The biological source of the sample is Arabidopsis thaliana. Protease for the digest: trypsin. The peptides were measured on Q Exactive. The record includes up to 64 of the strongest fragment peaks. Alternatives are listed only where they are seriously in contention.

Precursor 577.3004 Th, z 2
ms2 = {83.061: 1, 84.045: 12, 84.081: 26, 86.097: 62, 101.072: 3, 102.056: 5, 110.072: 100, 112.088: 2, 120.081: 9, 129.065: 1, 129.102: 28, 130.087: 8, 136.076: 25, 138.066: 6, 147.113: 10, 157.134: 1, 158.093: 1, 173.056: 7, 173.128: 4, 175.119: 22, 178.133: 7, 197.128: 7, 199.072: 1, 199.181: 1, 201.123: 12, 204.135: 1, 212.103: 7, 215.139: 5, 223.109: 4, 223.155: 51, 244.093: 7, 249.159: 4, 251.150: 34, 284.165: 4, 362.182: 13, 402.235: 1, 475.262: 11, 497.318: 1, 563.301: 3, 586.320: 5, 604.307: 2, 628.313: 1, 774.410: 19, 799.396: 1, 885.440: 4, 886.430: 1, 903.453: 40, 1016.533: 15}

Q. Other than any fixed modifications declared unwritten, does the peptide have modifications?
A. No.

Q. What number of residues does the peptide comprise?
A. 11 residues long.

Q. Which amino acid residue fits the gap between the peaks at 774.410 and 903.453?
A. The observed gap, 129.043, agrees with the residue mass of glutamate (E), 129.043.

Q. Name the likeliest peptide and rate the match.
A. HLEGLEGAATR
P(correct): 99%

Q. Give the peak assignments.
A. y1 +R = 175.12 | y5 = 475.26 | y6 +E = 604.31 | y8 +GL = 774.41 | y9 +E = 903.45 | y10 +L = 1016.53 | b2 +HL = 251.15 | y1-NH3 = 158.09 | y9-H2O = 885.44 | y9-NH3 = 886.43 | b3-H2O = 362.18 | a2 = 223.16 | GA-CO internal = 101.07 | GA internal = 129.07 | imm. E-H2O = 84.05 | imm. L/I = 86.10 | imm. E = 102.06 | imm. H = 110.07 | imm. R-NH3 = 112.09

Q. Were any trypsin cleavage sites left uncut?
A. No missed cleavages.

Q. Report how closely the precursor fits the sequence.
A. Against the calculated m/z of 577.3016, the error is -2.2 ppm.

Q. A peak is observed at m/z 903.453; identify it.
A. It is y9 at m/z 903.453: the last 9 residues (EGLEGAATR), charge 1+.